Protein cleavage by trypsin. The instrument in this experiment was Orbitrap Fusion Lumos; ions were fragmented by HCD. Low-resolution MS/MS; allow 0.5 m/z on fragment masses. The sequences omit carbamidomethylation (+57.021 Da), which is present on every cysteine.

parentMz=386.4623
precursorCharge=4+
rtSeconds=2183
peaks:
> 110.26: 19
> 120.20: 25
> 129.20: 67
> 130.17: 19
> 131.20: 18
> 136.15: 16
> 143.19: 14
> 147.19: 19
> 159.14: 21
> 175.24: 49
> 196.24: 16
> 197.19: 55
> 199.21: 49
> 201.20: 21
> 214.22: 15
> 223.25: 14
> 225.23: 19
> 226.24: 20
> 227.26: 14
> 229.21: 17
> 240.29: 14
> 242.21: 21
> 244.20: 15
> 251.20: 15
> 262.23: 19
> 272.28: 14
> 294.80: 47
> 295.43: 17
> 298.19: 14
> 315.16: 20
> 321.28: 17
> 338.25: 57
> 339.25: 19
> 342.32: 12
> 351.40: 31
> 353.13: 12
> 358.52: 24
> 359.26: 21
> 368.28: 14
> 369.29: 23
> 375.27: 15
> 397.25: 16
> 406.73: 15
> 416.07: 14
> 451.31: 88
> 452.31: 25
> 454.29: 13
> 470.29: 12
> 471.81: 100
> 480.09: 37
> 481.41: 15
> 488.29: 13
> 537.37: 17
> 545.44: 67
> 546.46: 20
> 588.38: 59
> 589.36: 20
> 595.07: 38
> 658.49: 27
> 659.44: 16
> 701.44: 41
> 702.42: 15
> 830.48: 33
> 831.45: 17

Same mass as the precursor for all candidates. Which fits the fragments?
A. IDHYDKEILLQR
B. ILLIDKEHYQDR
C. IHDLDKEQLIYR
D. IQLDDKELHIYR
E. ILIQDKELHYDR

Candidate D, IQLDDKELHIYR. Matched b and y ions per candidate: 7 for A, 9 for B, 8 for C, 19 for D and 8 for E.

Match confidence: confident
Marked peaks: 110.26 imm(H), 136.15 imm(Y), 175.24 y(1), 214.22 a(2), 242.21 b(2), 294.80 y(4)^2+, 338.25 y(2), 351.40 y(5)^2+, 416.07 y(6)^2+, 451.31 y(3), 470.29 b(4), 480.09 y(7)^2+, 537.37 y(8)^2+, 588.38 y(4), 589.36 y(4) 13C, 595.07 y(9)^2+, 701.44 y(5), 702.42 y(5) 13C, 830.48 y(6), 831.45 y(6) 13C